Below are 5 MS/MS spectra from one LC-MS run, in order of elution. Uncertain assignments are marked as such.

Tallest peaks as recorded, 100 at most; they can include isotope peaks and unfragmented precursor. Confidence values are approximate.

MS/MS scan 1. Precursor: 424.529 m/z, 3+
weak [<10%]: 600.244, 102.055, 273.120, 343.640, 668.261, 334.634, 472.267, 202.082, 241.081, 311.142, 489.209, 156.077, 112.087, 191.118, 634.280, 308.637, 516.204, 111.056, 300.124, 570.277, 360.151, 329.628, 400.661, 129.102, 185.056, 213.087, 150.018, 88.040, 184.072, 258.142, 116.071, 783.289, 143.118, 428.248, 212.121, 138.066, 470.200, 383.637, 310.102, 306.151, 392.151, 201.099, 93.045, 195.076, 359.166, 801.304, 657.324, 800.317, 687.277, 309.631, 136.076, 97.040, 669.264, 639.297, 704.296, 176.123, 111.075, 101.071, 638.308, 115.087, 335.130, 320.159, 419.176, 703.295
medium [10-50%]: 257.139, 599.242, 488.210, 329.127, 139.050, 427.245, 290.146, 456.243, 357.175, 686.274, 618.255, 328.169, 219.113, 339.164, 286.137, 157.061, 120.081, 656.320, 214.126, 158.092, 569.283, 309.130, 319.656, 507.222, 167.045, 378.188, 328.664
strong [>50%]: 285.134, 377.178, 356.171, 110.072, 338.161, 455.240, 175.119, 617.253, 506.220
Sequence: HFAVNS(-h2o)QESDR (55%); HFAVNSQE(-h2o)SDR (35%)
The fragments leave the site open.
Peak assignments (top candidate): 175.119 (y1); 290.146 (y2); 377.178 (y3); 506.220 (y4); 634.280 (y5); 703.295 (y6); 285.134 (b2); 356.171 (b3); 455.240 (b4); 569.283 (b5); 638.308 (b6); 319.656 (b6 2+); 158.092 (y1-NH3); 273.120 (y2-NH3); 359.166 (y3-H2O); 360.151 (y3-NH3); 488.210 (y4-H2O); 617.253 (y5-NH3); 308.637 (y5-H2O 2+); 309.130 (y5-NH3 2+); 686.274 (y6-NH3); 343.640 (y6-NH3 2+); 800.317 (y7-NH3); 400.661 (y7-NH3 2+); 338.161 (b3-H2O); 311.142 (b6-NH3 2+); 257.139 (a2); 427.245 (a4); 156.077 (internal NS(-h2o)-CO); 184.072 (internal NS(-h2o)); 191.118 (internal FA-CO); 219.113 (internal FA); 88.040 (imm(D)); 101.071 (imm(Q)); 102.055 (imm(E)); 110.072 (imm(H)); 112.087 (imm(R-NH3)); 120.081 (imm(F)); 111.075 (imm(H) isotope); 176.123 (y1 isotope); 258.142 (a2 isotope); 286.137 (b2 isotope); 309.631 (y5-NH3 2+ isotope); 320.159 (b6 2+ isotope); 339.164 (b3-H2O isotope); 357.175 (b3 isotope); 428.248 (a4 isotope); 456.243 (b4 isotope); 489.209 (y4-H2O isotope); 507.222 (y4 isotope); 618.255 (y5-NH3 isotope); 687.277 (y6-NH3 isotope)

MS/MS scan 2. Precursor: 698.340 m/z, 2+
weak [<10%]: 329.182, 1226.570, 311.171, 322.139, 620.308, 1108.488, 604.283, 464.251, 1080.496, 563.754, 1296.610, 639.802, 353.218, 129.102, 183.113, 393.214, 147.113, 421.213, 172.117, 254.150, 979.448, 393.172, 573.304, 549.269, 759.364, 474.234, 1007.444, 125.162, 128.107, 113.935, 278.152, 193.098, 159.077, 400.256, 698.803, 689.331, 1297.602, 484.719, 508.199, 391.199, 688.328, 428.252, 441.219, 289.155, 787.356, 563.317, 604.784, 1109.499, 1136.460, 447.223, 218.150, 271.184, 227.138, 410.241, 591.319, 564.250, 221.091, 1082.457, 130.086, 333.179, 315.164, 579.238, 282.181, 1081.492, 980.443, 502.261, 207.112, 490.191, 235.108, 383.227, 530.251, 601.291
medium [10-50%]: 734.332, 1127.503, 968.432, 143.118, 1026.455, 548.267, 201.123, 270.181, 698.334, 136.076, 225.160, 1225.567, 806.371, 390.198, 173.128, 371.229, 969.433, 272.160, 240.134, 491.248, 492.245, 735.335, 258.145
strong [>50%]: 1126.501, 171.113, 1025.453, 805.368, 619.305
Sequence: VAVTGYADAGTGS(fo)AK (90%)
Calculated mass: 1394.6678 Da
Peak assignments: 147.113 (y1); 218.150 (y2); 333.179 (y3); 390.198 (y4); 491.248 (y5); 548.267 (y6); 619.305 (y7); 734.332 (y8); 805.368 (y9); 968.432 (y10); 484.719 (y10 2+); 1025.453 (y11); 1126.501 (y12); 563.754 (y12 2+); 1225.567 (y13); 1296.610 (y14); 171.113 (b2); 270.181 (b3); 371.229 (b4); 428.252 (b5); 591.319 (b6); 129.102 (y1-H2O); 130.086 (y1-NH3); 201.123 (y2-NH3); 315.164 (y3-H2O); 530.251 (y6-H2O); 601.291 (y7-H2O); 787.356 (y9-H2O); 1007.444 (y11-H2O); 1108.488 (y12-H2O); 604.283 (y13-H2O 2+); 639.802 (y14-H2O 2+); 353.218 (b4-H2O); 410.241 (b5-H2O); 573.304 (b6-H2O); 759.364 (b8-H2O); 143.118 (a2); 400.256 (a5); 563.317 (a6); 689.331 (precursor-H2O 2+); 159.077 (internal TG); 193.098 (internal GY-CO); 207.112 (internal YA-CO); 221.091 (internal GY); 235.108 (internal YA); 240.134 (internal VTG-H2O); 254.150 (internal AVT-H2O); 258.145 (internal VTG); 272.160 (internal AVT); 322.139 (internal TGY); 329.182 (internal AVTG); 136.076 (imm(Y)); 172.117 (b2 isotope); 271.184 (b3 isotope); 391.199 (y4 isotope); 549.269 (y6 isotope); 604.784 (y13-H2O 2+ isotope); 620.308 (y7 isotope); 735.335 (y8 isotope); 806.371 (y9 isotope); 969.433 (y10 isotope); 1026.455 (y11 isotope); 1109.499 (y12-H2O isotope); 1127.503 (y12 isotope); 1226.570 (y13 isotope)

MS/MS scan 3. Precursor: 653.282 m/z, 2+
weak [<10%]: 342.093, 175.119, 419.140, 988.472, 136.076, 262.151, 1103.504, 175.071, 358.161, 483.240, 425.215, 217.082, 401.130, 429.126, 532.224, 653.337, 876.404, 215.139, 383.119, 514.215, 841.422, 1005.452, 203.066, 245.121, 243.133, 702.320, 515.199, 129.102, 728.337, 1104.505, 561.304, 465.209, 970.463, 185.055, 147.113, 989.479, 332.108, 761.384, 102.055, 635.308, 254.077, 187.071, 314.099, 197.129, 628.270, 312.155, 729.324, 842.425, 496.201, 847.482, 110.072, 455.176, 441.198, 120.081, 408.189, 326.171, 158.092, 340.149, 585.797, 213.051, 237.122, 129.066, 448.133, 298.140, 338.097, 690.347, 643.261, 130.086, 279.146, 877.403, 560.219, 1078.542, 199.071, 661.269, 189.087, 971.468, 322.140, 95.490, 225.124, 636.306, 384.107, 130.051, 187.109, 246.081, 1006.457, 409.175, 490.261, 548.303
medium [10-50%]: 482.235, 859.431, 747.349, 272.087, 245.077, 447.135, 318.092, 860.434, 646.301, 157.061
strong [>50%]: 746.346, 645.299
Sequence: (fo)-SSDELTYGYSR (50%); SS(fo)DELTYGYSR (35%); S(fo)SDELTYGYSR (5%)
The fragments leave the site open.
Peak assignments (top candidate): 175.119 (y1); 262.151 (y2); 425.215 (y3); 482.235 (y4); 645.299 (y5); 746.346 (y6); 859.431 (y7); 988.472 (y8); 1103.504 (y9); 203.066 (b2); 318.092 (b3); 447.135 (b4); 560.219 (b5); 661.269 (b6); 158.092 (y1-NH3); 245.121 (y2-NH3); 408.189 (y3-NH3); 465.209 (y4-NH3); 628.270 (y5-NH3); 728.337 (y6-H2O); 729.324 (y6-NH3); 841.422 (y7-H2O); 970.463 (y8-H2O); 185.055 (b2-H2O); 429.126 (b4-H2O); 643.261 (b6-H2O); 175.071 (a2); 419.140 (a4); 532.224 (a5); 197.129 (internal LT-H2O); 215.139 (internal LT); 217.082 (internal DE-CO); 225.124 (internal EL-H2O); 243.133 (internal EL); 245.077 (internal DE); 314.099 (internal SDE-H2O); 322.140 (internal TYG); 332.108 (internal SDE); 340.149 (internal DEL-H2O); 358.161 (internal DEL); 102.055 (imm(E)); 136.076 (imm(Y)); 246.081 (internal DE isotope); 483.240 (y4 isotope); 646.301 (y5 isotope); 747.349 (y6 isotope); 842.425 (y7-H2O isotope); 860.434 (y7 isotope); 971.468 (y8-H2O isotope); 989.479 (y8 isotope); 1104.505 (y9 isotope)

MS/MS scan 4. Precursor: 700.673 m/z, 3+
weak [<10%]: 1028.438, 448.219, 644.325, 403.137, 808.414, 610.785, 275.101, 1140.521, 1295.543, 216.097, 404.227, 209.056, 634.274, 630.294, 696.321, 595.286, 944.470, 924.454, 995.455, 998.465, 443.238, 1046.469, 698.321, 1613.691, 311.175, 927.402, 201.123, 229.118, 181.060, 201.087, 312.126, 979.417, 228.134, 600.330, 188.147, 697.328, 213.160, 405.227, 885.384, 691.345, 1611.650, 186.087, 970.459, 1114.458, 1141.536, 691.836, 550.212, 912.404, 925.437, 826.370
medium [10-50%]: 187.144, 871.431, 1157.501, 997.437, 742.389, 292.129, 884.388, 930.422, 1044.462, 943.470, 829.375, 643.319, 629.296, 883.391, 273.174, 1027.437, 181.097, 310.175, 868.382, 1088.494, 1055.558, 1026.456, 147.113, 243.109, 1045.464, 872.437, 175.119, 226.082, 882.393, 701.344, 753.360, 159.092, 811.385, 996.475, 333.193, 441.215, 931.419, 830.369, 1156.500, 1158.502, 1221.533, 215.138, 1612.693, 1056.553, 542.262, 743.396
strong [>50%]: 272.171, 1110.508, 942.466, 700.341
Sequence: KWQAEVEALNTEASTMYK via the M+1 peak (99%)
Calculated mass: 2098.0041 Da
Peak assignments: 147.113 (y1); 310.175 (y2); 441.215 (y3); 542.262 (y4); 629.296 (y5); 829.375 (y7); 930.422 (y8); 1044.462 (y9); 443.238 (b3); 643.319 (b5); 742.389 (b6); 871.431 (b7); 942.466 (b8); 1055.558 (b9); 912.404 (y8-H2O); 1026.456 (y9-H2O); 1027.437 (y9-NH3); 1140.521 (y10-NH3); 924.454 (b8-H2O); 925.437 (b8-NH3); 691.345 (b12-H2O 2+); 691.836 (b12-NH3 2+); 700.341 (precursor 3+); 159.092 (imm(W)); 311.175 (y2 isotope); 630.294 (y5 isotope); 644.325 (b5 isotope); 743.396 (b6 isotope); 872.437 (b7 isotope); 931.419 (y8 isotope); 943.470 (b8 isotope); 944.470 (b8 2nd isotope); 1028.438 (y9-NH3 isotope); 1045.464 (y9 isotope); 1046.469 (y9 2nd isotope); 1056.553 (b9 isotope)

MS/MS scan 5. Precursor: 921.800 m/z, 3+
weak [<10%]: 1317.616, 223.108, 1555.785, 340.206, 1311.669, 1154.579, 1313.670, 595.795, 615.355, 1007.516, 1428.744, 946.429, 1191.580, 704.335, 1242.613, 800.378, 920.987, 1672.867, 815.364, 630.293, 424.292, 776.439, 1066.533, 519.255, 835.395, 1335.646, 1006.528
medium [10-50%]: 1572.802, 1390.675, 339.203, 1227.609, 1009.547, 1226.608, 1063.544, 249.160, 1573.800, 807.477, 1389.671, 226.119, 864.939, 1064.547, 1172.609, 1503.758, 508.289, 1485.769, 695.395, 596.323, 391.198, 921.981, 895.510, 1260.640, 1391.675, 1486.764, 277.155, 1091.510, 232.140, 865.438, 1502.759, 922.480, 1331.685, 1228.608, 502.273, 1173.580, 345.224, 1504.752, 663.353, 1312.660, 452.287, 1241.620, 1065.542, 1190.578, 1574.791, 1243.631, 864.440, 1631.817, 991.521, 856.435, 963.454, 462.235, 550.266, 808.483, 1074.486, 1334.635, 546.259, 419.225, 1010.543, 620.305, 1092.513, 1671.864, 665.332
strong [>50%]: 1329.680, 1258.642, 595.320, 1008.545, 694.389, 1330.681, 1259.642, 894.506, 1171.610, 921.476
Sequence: YINAGTTNQQVSGVASYNSLVSYLGR via the M+1 peak (99%)
Calculated mass: 2761.3671 Da
Peak assignments: 232.140 (y2); 345.224 (y3); 508.289 (y4); 595.320 (y5); 694.389 (y6); 807.477 (y7); 894.506 (y8); 1008.545 (y9); 1171.610 (y10); 1258.642 (y11); 1329.680 (y12); 1428.744 (y13); 1485.769 (y14); 1572.802 (y15); 1671.864 (y16); 277.155 (b2); 391.198 (b3); 462.235 (b4); 519.255 (b5); 620.305 (b6); 835.395 (b8); 963.454 (b9); 1091.510 (b10); 1190.578 (b11); 1334.635 (b13); 991.521 (y9-NH3); 1154.579 (y10-NH3); 1241.620 (y11-NH3); 1311.669 (y12-H2O); 1312.660 (y12-NH3); 1555.785 (y15-NH3); 946.429 (b9-NH3); 1074.486 (b10-NH3); 1317.616 (b13-NH3); 249.160 (a2); 596.323 (y5 isotope); 695.395 (y6 isotope); 808.483 (y7 isotope); 895.510 (y8 isotope); 1009.547 (y9 isotope); 1010.543 (y9 2nd isotope); 1092.513 (b10 isotope); 1172.609 (y10 isotope); 1191.580 (b11 isotope); 1242.613 (y11-NH3 isotope); 1259.642 (y11 isotope); 1260.640 (y11 2nd isotope); 1313.670 (y12-NH3 isotope); 1330.681 (y12 isotope); 1331.685 (y12 2nd isotope); 1335.646 (b13 isotope); 1486.764 (y14 isotope); 1573.800 (y15 isotope); 1574.791 (y15 2nd isotope); 1672.867 (y16 isotope)

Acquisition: organism=Segatella baroniae B14. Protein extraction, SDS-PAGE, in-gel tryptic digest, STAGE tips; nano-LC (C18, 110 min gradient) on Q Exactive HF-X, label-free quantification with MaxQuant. Recorded for this sample: strain: B14; material: cells; medium: M2-B. Enzyme used for proteolysis: trypsin. Precursor fragmentation: HCD.